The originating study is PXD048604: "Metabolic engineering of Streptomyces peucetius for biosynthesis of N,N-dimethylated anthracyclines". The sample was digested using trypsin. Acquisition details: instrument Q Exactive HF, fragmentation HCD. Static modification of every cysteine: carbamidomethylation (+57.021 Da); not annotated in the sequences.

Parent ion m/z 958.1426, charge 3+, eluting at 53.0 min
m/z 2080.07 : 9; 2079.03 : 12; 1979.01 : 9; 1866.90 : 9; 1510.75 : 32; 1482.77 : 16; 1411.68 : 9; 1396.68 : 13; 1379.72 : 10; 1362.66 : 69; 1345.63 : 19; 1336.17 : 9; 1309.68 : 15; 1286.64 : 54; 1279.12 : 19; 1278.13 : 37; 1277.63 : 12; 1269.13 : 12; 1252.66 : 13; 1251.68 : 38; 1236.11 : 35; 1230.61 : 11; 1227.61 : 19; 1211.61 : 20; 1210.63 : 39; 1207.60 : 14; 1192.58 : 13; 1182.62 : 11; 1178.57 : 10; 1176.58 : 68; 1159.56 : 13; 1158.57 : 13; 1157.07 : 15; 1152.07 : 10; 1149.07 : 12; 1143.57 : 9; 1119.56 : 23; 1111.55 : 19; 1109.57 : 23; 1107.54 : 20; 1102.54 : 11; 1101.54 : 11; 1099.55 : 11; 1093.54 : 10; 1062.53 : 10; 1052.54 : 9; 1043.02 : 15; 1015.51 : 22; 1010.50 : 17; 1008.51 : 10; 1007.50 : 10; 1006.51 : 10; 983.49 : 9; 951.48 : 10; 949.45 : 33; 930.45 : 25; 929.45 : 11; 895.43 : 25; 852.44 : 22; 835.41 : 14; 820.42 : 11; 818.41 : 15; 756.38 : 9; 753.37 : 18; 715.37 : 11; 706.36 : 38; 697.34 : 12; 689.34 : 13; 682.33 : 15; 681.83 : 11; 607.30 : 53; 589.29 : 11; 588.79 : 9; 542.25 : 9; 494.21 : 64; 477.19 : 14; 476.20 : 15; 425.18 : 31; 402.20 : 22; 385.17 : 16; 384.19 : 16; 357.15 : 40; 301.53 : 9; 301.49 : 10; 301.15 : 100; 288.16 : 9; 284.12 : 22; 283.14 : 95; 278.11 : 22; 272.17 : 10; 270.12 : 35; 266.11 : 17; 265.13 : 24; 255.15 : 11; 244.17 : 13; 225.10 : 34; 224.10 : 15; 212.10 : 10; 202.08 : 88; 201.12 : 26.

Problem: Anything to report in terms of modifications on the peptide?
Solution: No, none.

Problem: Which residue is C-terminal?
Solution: N, that is, asparagine.

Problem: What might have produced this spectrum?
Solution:
#1 NSVTGTVEARPNNAVWGGLNEVLHSHN (99%)

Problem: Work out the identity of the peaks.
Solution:
VT internal	201.12
b2	202.08
PN internal	212.10
HS internal	225.10
y2	270.12
b3-H2O	283.14
b3-NH3	284.12
SVT internal	288.16
b3	301.15
y3	357.15
b4-H2O	384.19
b4-NH3	385.17
b4	402.20
y4-H2O	476.20
y4-NH3	477.19
y4	494.21
b6-H2O	542.25
y11²⁺	588.79
y5-H2O	589.29
y5	607.30
y12²⁺	681.83
PNNAVW internal	682.33
y6-NH3	689.34
b14-H2O²⁺	697.34
y6	706.36
y7	835.41
y17²⁺	929.45
y8	949.45
y18²⁺	1007.50
b20-H2O²⁺	1010.50
b10	1015.51
y19²⁺	1043.02
y9	1062.53
y10-H2O	1101.54
y10-NH3	1102.54
y20²⁺	1107.54
y10	1119.56
y21²⁺	1157.07
y11-H2O	1158.57
y11-NH3	1159.56
y11	1176.58
y22²⁺	1207.60
y23-NH3²⁺	1227.61
y23²⁺	1236.11
y24-H2O²⁺	1277.63
y24-NH3²⁺	1278.13
y24²⁺	1286.64
y25²⁺	1336.17
y12-NH3	1345.63
y12	1362.66
b14	1411.68
a15	1482.77
b15	1510.75